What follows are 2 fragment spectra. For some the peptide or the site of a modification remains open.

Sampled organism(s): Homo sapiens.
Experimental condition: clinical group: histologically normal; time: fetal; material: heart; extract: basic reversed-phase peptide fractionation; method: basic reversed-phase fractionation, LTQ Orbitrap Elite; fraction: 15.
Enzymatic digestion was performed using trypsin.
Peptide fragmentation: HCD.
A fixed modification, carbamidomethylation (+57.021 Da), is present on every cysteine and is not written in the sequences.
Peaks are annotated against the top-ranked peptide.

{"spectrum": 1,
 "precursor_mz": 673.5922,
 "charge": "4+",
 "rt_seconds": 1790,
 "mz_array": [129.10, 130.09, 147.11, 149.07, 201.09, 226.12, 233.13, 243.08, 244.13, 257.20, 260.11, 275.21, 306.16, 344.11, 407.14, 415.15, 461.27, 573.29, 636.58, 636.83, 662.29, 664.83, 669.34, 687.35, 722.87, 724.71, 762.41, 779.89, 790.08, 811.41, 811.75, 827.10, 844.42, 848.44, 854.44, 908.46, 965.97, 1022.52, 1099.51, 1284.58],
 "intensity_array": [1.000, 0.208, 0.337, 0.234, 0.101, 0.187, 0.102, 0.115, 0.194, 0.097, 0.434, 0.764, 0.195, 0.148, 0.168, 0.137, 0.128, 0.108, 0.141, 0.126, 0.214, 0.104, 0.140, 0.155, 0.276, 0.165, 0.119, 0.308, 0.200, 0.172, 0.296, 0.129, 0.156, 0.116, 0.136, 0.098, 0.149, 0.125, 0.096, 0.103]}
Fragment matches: 147.11 -> y1, 275.21 -> y2, 461.27 -> y4, 573.29 -> y10++, 687.35 -> y12++, 722.87 -> y13++, 779.89 -> y14++, 844.42 -> y15++, 908.46 -> y16++, 965.97 -> y17++, 1022.52 -> y18++, 724.71 -> y19+++, 762.41 -> y20+++, 811.41 -> y21+++, 260.11 -> b2, 407.14 -> b3, 129.10 -> y1-H2O, 130.09 -> y1-NH3, 257.20 -> y2-H2O, 243.08 -> b2-NH3, 201.09 -> internal AE, 244.13 -> internal DK, 811.75 -> y21+++ M+1
Best match: MQM(ox)LKLDKENALDRAEQAEADKK [0.50]; or MQM(ox)LKLDKENAIDRAEQAEADKK [0.50]
Precursor neutral mass: 2690.340 Da

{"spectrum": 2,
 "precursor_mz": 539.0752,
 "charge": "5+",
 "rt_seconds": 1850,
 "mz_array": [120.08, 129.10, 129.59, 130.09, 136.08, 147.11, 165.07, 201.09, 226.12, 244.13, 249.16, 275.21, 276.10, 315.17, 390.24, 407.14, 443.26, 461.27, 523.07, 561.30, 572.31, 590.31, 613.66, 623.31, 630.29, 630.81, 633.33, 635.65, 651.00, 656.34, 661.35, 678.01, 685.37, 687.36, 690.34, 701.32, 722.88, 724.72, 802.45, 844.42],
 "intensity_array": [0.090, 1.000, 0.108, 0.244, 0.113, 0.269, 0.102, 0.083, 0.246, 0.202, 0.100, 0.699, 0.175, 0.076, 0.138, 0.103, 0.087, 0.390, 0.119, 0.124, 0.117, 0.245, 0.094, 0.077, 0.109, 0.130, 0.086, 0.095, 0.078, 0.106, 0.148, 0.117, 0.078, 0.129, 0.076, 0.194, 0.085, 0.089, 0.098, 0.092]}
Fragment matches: 147.11 -> y1, 275.21 -> y2, 390.24 -> y3, 461.27 -> y4, 590.31 -> y5, 661.35 -> y6, 630.81 -> y11++, 687.36 -> y12++, 722.88 -> y13++, 844.42 -> y15++, 724.72 -> y19+++, 276.10 -> b2, 407.14 -> b3, 129.10 -> y1-H2O, 130.09 -> y1-NH3, 129.59 -> y2-NH3++, 443.26 -> y4-H2O, 572.31 -> y5-H2O, 201.09 -> internal AE, 244.13 -> internal DK, 315.17 -> internal ADK
Best match: M(ox)QMLKLDKENALDRAEQAEADKK [0.50]; or M(ox)QMLKLDKENAIDRAEQAEADKK [0.50]
Precursor neutral mass: 2690.340 Da